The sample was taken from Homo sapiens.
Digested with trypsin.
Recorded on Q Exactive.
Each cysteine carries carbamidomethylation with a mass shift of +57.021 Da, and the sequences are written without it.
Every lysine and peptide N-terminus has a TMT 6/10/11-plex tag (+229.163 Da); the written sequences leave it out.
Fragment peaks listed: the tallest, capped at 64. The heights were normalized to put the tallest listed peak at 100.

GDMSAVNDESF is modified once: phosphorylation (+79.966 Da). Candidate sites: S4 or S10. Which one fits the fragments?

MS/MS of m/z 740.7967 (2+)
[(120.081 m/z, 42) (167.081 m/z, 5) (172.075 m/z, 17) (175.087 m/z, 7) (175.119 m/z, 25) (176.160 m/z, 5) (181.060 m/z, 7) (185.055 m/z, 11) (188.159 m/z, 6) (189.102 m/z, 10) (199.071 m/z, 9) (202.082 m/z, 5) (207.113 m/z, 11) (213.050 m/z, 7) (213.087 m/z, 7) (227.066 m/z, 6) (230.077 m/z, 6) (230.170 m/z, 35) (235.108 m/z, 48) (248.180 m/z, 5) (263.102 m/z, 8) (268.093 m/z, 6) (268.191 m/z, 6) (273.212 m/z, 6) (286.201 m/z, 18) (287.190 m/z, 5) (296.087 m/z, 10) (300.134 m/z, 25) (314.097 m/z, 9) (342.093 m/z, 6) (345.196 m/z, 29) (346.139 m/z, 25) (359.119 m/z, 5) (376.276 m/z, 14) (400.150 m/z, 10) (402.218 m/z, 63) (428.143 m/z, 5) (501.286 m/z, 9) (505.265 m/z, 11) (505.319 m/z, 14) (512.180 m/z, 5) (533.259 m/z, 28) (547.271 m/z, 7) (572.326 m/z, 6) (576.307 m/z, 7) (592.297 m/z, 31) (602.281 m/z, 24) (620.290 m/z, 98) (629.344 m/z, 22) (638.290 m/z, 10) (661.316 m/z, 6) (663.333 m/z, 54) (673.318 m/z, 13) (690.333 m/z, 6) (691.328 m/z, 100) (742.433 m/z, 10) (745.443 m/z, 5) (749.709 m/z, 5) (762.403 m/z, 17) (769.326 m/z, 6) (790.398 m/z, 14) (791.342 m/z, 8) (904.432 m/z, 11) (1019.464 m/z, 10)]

S10 accounts for b4 at 620.290, b5 at 691.328 and b6 at 790.398, which S4 cannot do. Site: S10. Peptide: GDMSAVNDES(ph)F.

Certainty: 0.99
Ion assignments: 287.19 b1, 402.22 b2, 533.26 b3, 620.29 b4, 691.33 b5, 790.40 b6, 904.43 b7, 1019.46 b8, 235.11 y2-H3PO4, 602.28 b4-H2O, 673.32 b5-H2O, 505.27 a3, 592.30 a4, 663.33 a5, 762.40 a6, 202.08 internal ND-CO, 230.08 internal ND, 359.12 internal NDE, 120.08 immonium F, 230.17 whole tag